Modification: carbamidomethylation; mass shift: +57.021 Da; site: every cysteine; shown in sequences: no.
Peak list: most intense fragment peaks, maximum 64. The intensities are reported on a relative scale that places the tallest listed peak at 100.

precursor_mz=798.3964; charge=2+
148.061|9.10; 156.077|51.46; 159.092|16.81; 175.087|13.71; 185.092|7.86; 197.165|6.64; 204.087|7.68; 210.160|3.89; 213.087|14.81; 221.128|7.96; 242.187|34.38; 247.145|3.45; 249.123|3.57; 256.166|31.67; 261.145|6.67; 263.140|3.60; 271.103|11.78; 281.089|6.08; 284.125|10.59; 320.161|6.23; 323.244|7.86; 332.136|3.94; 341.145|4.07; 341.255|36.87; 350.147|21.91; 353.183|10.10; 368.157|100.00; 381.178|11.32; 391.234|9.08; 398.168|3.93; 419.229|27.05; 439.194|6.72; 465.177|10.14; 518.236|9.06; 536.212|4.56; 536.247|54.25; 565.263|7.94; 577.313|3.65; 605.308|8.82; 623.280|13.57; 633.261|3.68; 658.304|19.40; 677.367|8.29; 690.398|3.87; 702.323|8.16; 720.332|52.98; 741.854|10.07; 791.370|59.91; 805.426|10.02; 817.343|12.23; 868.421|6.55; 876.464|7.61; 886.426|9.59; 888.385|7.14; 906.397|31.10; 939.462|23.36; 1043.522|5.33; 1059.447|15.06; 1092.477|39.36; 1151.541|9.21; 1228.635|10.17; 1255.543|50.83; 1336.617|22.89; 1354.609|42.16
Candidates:
1) IKVYWDAPSPAPDH (99%)
Modified residues: none | Calculated monoisotopic mass: 1594.7780 Da | Precursor error: +0.2 ppm | Cleavages seen: 13 of 13 | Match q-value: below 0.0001 | Source protein: Ferric-chelate reductase 1 (FRRS1, Q8K385) | Position in protein: 126-139 | Protein's organism: Mus musculus | Observed mass: 1594.778 Da | Order not fixed by the main ion series: none
Ions assigned:
148.061|9.10 (?); 156.077|51.46 (y1); 159.092|16.81 (imm. W); 175.087|13.71 (?); 185.092|7.86 (internal PS); 197.165|6.64 (?); 204.087|7.68 (?); 210.160|3.89 (?); 213.087|14.81 (internal PD); 221.128|7.96 (?); 242.187|34.38 (b2); 247.145|3.45 (?); 249.123|3.57 (?); 256.166|31.67 (?); 261.145|6.67 (?); 263.140|3.60 (internal VY); 271.103|11.78 (y2); 281.089|6.08 (?); 284.125|10.59 (internal DAP); 320.161|6.23 (?); 323.244|7.86 (b3-H2O); 332.136|3.94 (?); 341.145|4.07 (?); 341.255|36.87 (b3); 350.147|21.91 (y3-H2O); 353.183|10.10 (internal APSP); 368.157|100.00 (y3); 381.178|11.32 (internal PAPD); 391.234|9.08 (internal KVY); 398.168|3.93 (?); 419.229|27.05 (?); 439.194|6.72 (y4); 465.177|10.14 (internal YWD); 518.236|9.06 (y5-H2O); 536.212|4.56 (internal YWDA); 536.247|54.25 (y5); 565.263|7.94 (internal PSPAPD); 577.313|3.65 (internal KVYW); 605.308|8.82 (?); 623.280|13.57 (y6); 633.261|3.68 (?); 658.304|19.40 (?); 677.367|8.29 (?); 690.398|3.87 (b5); 702.323|8.16 (y7-H2O); 720.332|52.98 (y7); 741.854|10.07 (y13(2+)); 791.370|59.91 (y8); 805.426|10.02 (b6); 817.343|12.23 (?); 868.421|6.55 (?); 876.464|7.61 (b7); 886.426|9.59 (?); 888.385|7.14 (y9-H2O); 906.397|31.10 (y9); 939.462|23.36 (?); 1043.522|5.33 (b9-NH3); 1059.447|15.06 (?); 1092.477|39.36 (y10); 1151.541|9.21 (?); 1228.635|10.17 (b11); 1255.543|50.83 (y11); 1336.617|22.89 (?); 1354.609|42.16 (y12)

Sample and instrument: These peptides were analyzed without prior protease digestion. These spectra were measured on Q Exactive.